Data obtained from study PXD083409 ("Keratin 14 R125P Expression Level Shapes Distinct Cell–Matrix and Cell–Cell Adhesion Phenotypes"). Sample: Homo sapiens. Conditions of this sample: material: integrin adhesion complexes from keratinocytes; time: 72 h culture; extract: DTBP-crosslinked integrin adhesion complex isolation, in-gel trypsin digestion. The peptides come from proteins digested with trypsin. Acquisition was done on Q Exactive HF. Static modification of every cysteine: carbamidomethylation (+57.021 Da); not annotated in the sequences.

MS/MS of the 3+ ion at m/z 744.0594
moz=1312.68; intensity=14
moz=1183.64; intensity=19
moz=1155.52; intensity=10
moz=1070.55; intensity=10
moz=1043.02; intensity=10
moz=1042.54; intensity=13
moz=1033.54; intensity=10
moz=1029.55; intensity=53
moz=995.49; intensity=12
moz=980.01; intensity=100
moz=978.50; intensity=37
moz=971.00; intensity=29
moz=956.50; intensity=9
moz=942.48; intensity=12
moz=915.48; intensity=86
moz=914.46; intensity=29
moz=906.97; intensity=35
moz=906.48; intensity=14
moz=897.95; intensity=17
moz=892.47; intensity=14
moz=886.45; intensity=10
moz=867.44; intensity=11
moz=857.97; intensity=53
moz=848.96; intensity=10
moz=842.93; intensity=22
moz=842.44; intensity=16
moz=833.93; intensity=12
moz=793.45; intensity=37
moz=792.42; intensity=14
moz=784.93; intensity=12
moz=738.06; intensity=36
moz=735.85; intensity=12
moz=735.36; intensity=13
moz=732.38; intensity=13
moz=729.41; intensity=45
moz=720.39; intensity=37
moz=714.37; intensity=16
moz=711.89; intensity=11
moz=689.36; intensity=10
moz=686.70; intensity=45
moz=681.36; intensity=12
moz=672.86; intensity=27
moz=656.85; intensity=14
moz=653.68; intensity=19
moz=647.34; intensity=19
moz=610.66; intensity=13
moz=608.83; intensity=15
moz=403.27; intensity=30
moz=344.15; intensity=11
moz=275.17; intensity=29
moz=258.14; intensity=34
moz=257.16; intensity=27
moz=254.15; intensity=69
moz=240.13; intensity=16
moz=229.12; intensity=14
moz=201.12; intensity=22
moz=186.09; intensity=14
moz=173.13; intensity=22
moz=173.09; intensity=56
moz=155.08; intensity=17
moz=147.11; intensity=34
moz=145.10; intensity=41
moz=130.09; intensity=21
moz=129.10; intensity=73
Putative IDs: no confident match